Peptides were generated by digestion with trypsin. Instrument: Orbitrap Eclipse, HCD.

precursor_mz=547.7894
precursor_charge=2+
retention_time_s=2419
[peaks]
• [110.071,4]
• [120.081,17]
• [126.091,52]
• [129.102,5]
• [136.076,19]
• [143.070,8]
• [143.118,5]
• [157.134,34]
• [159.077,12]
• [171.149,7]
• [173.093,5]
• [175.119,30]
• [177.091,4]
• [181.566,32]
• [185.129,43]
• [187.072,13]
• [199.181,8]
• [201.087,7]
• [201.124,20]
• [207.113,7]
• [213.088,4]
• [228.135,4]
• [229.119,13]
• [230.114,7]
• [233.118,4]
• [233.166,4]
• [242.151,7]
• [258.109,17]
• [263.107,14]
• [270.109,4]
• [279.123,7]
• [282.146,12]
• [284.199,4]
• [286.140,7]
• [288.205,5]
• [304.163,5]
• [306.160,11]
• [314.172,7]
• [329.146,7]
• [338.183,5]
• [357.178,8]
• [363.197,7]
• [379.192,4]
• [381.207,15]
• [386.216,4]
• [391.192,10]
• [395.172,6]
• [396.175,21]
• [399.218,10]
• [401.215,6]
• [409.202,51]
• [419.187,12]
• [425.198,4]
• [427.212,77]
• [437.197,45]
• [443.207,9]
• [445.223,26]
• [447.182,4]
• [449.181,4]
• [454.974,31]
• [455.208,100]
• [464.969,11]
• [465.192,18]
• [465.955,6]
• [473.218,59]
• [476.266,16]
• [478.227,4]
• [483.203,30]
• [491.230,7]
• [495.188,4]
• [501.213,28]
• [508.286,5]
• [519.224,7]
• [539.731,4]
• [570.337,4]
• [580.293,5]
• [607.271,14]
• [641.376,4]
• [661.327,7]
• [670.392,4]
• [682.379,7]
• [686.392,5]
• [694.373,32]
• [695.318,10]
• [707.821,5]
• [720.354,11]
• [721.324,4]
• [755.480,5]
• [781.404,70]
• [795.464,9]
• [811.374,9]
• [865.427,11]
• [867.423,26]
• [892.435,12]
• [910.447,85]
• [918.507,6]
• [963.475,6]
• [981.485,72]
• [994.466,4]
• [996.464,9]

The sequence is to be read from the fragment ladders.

Neutral mass 1093.564 Da (precursor m/z 547.7894, 2+).

y ions: C-terminus first, starting mass water plus a proton (19.018):
y1 175.119: +156.101 = R
y2 306.160: +131.041 = M
y 476.266: +170.106 = a gap that fits A + V, or G + L/I (order open)
y 694.373: +218.107 = a gap that fits A + F (order open)
y 781.404: +87.031 = S
y 910.447: +129.043 = E
y 981.485: +71.038 = A
What remains between the final y ion and the whole peptide (MH+)? 113.09 = L/I

For the b series, read from the N-terminus and start from a proton (1.007):
b2 185.129: +184.122 = a gap that fits A + L/I (order open)
b3 314.172: +129.043 = E

Combined: LAES<gap 218.107><gap 170.106>MR. These steps give only the mass of each gap. Read L as L or I.

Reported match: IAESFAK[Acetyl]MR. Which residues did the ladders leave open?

- FA: calculated 218.106, observed 218.107
- K[Acetyl]: calculated 170.106, observed 170.106
The peptide's calculated mass is 1093.559 Da.

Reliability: 99%
Fragment ions: {"910.447": "y7", "981.485": "y8", "781.404": "y6", "126.091": "imm K(ac)-NH3", "185.129": "b2", "157.134": "a2", "694.373": "y5", "175.119": "y1", "120.081": "imm F", "476.266": "y3", "892.435": "y7-H2O", "306.160": "y2", "314.172": "b3", "963.475": "y8-H2O", "143.118": "imm K(ac)"}